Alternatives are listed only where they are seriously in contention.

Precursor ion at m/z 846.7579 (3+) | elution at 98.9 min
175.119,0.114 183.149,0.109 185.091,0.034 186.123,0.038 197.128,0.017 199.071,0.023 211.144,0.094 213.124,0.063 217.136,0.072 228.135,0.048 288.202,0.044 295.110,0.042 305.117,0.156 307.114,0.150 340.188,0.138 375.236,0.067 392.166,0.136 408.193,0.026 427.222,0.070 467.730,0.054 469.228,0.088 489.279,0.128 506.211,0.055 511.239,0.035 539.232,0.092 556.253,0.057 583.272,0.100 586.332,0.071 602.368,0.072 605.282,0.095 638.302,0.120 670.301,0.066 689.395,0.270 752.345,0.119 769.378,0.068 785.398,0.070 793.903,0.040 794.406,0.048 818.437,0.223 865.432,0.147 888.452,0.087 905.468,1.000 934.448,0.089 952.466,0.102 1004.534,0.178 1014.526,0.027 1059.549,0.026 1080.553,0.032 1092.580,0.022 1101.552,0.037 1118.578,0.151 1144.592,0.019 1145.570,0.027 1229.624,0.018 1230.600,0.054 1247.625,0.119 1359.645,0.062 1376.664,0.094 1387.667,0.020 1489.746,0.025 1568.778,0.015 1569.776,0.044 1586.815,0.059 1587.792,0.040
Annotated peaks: 175.119 -> y1, 183.149 -> internal PL-CO, 185.091 -> internal SP, 211.144 -> internal PL, 217.136 -> a2, 228.135 -> internal NI, 288.202 -> y2, 295.110 -> internal M(ox)F, 340.188 -> internal PLE, 375.236 -> y3, 392.166 -> b3, 408.193 -> internal LM(ox)F, 427.222 -> internal SPLE, 469.228 -> internal PLEE, 489.279 -> y4, 511.239 -> a4, 539.232 -> b4, 583.272 -> internal PLEEN, 602.368 -> y5, 638.302 -> b5, 689.395 -> y6, 752.345 -> b6, 785.398 -> y14-NH3 2+, 793.903 -> y14 2+, 794.406 -> y14 2+ 13C, 818.437 -> y7, 865.432 -> b7, 888.452 -> y8-NH3, 905.468 -> y8, 934.448 -> b8-H2O, 952.466 -> b8, 1004.534 -> y9, 1101.552 -> y10-NH3, 1118.578 -> y10, 1144.592 -> b10-H2O, 1145.570 -> b10-NH3, 1229.624 -> y11-H2O, 1230.600 -> y11-NH3, 1247.625 -> y11, 1359.645 -> y12-NH3, 1376.664 -> y12, 1489.746 -> y13, 1568.778 -> y14-H2O, 1569.776 -> y14-NH3, 1586.815 -> y14
Ranked matches:
- MLM(ox)FVNISPLEENVSESLNSLR 65%
- M(ox)LMFVNISPLEENVSESLNSLR 30%

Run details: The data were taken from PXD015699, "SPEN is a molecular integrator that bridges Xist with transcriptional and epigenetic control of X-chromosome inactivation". The sample comes from Mus musculus. Sample conditions: material: nuclear extract; extract: GFP-trap immunoprecipitate. The proteins had been digested by trypsin. Setup: Q Exactive HF-X, HCD.